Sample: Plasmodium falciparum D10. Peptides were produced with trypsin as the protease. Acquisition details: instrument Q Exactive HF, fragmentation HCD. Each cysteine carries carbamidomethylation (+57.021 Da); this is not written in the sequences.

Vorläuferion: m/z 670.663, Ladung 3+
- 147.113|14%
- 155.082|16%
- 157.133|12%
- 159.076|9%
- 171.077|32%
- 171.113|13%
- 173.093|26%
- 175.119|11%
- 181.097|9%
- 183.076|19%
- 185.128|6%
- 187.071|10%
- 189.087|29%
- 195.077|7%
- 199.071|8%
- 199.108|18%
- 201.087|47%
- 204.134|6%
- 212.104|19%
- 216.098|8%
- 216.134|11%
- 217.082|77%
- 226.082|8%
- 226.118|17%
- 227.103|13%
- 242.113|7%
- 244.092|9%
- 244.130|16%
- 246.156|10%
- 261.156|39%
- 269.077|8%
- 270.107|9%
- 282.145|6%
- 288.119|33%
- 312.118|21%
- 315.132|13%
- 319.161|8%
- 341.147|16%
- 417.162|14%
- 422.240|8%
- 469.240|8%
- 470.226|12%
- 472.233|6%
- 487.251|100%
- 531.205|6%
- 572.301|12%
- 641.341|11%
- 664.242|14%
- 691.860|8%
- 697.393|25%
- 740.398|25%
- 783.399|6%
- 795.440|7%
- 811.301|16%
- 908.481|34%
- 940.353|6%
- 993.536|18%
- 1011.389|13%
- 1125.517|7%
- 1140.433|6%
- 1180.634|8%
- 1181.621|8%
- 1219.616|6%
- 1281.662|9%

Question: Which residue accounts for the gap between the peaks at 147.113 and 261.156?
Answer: The gap is 114.043, which matches asparagine (N), residue mass 114.043.

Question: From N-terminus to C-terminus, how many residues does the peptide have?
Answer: 19 amino acid residues.

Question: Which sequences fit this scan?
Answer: TDAENPTTGSKPNPLPENK (0.99)

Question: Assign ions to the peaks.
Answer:
147.11  y1
261.16  y2
487.25  y4
244.13  y4^2+
697.39  y6
908.48  y8
1180.63  y11
641.34  y12^2+
691.86  y13^2+
740.40  y14^2+
217.08  b2
288.12  b3
417.16  b4
531.21  b5
469.24  y4-H2O
470.23  y4-NH3
199.07  b2-H2O
270.11  b3-H2O
189.09  a2
159.08  int TG
171.11  int PT-CO
173.09  int AE-CO
181.10  int PT-H2O
183.08  int AE-H2O
187.07  int DA
199.11  int PT
201.09  int AE
212.10  int NP
216.10  int EN-CO
216.13  int SK
226.08  int EN-H2O
227.10  int PE
244.09  int EN
315.13  int AEN
341.15  int ENP
422.24  int PNPL
572.30  int PTTGSK

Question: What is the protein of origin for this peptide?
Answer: Merozoite surface protein 1 (msp1, M1VP75), residues 324 to 342.

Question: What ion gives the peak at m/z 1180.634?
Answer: m/z 1180.634 is labelled y11, which refers to the last 11 residues (GSKPNPLPENK), charge 1+.

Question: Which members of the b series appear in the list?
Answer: b2, b3, b4 and b5.